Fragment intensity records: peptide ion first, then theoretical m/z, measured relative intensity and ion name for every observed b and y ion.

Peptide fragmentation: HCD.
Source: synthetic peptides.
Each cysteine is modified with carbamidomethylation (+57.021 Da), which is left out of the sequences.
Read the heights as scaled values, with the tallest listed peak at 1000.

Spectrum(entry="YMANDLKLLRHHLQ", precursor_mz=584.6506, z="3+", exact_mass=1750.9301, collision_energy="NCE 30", ms2=[(147.076,333,"y1"),(260.160,95,"y2"),(295.111,136,"b2"),(366.148,20,"b3"),(397.219,52,"y3"),(522.825,37,"y8 2+"),(534.278,21,"y4"),(579.367,53,"y9 2+"),(636.880,45,"y10 2+"),(678.366,22,"b11 2+"),(690.379,24,"y5"),(693.902,176,"y11 2+"),(729.420,1000,"y12 2+"),(746.896,56,"b12 2+"),(794.941,365,"y13 2+"),(803.438,66,"b13 2+"),(916.548,60,"y7"),(1044.642,33,"y8")])

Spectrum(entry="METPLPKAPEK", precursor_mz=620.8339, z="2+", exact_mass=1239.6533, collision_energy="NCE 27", ms2=[(147.113,94,"y1"),(261.090,641,"b2"),(335.200,33,"y6 2+"),(362.138,467,"b3"),(373.208,146,"y3"),(391.742,38,"y7 2+"),(440.269,365,"y8 2+"),(444.245,60,"y4"),(459.191,15,"b4"),(490.792,895,"y9 2+"),(555.314,77,"y10 2+"),(572.275,68,"b5"),(669.393,593,"y6"),(782.477,82,"y7"),(868.460,78,"b8"),(879.530,1000,"y8"),(980.578,256,"y9"),(1094.555,69,"b10"),(1109.620,71,"y10")])

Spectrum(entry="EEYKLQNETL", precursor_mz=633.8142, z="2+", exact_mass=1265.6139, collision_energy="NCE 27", ms2=[(132.102,369,"y1"),(233.150,1000,"y2"),(259.092,360,"b2"),(362.192,41,"y3"),(422.156,54,"b3"),(453.222,16,"b7 2+"),(476.235,100,"y4"),(504.772,9,"y8 2+"),(517.743,102,"b8 2+"),(550.251,121,"b4"),(568.267,134,"b9 2+"),(604.294,56,"y5"),(663.335,121,"b5"),(717.378,58,"y6"),(791.393,206,"b6"),(845.473,185,"y7"),(905.436,119,"b7"),(1008.536,377,"y8"),(1034.479,322,"b8"),(1135.527,72,"b9"),(1137.579,22,"y9")])